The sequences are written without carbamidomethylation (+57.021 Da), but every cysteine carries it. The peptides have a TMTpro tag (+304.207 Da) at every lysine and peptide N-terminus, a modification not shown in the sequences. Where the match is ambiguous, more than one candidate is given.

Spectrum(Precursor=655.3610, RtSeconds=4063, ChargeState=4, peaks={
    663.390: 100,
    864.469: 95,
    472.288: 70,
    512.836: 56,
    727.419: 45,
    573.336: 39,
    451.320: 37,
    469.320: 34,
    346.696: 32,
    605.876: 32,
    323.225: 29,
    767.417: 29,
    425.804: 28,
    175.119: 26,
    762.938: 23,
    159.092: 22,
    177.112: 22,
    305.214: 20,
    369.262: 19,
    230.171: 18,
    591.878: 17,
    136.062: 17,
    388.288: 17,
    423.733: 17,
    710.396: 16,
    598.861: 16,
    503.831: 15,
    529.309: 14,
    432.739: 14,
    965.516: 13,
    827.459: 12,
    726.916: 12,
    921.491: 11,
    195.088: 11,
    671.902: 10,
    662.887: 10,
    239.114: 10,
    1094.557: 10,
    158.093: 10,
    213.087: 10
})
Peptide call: KLSSWDQAETPGHTPSLR
Certainty: 0.99
Lower-ranked matches: none
Modified residues: only the fixed ones; Calculated monoisotopic mass: 2617.4109 Da; Mass error: +1.5 ppm; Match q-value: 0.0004; Precursor neutral mass: 2617.415 Da; Order not fixed by the main ion series: P15-L17
Identified fragments: [(158.093, "y(1)-NH3"), (159.092, "immonium W"), (175.119, "y(1)"), (195.088, "internal-GH"), (239.114, "internal-HT"), (305.214, "cleaved tag"), (346.696, "y(6)-H2O(2+)"), (369.262, "b(1)(2+)"), (423.733, "y(8)-H2O(2+)"), (425.804, "b(2)(2+)"), (432.739, "y(8)(2+)"), (469.320, "b(3)(2+)"), (472.288, "y(4)"), (503.831, "b(4)-H2O(2+)"), (512.836, "b(4)(2+)"), (573.336, "y(5)"), (605.876, "b(5)(2+)"), (663.390, "b(6)(2+)"), (710.396, "y(6)"), (727.419, "b(7)(2+)"), (762.938, "b(8)(2+)"), (767.417, "y(7)"), (827.459, "b(9)(2+)"), (864.469, "y(8)"), (965.516, "y(9)"), (1094.557, "y(10)")]

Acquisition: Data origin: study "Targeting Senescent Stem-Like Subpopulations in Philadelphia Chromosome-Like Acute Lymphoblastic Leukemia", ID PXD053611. Sample: Mus musculus. Conditions of this sample: run type: fraction series; material: leukemia cells from xenograft; health: CRLF2-rearranged Ph-like B-cell acute lymphoblastic leukemia; treatment: ruxolitinib in vivo; extract: TiO2 phosphopeptide enrichment; mixed channels: ruxolitinib 0, 3, 7, 28, 56 days in two xenograft models; fraction: 11. Protease: trypsin. Spectra from Q Exactive HF, fragmentation method HCD.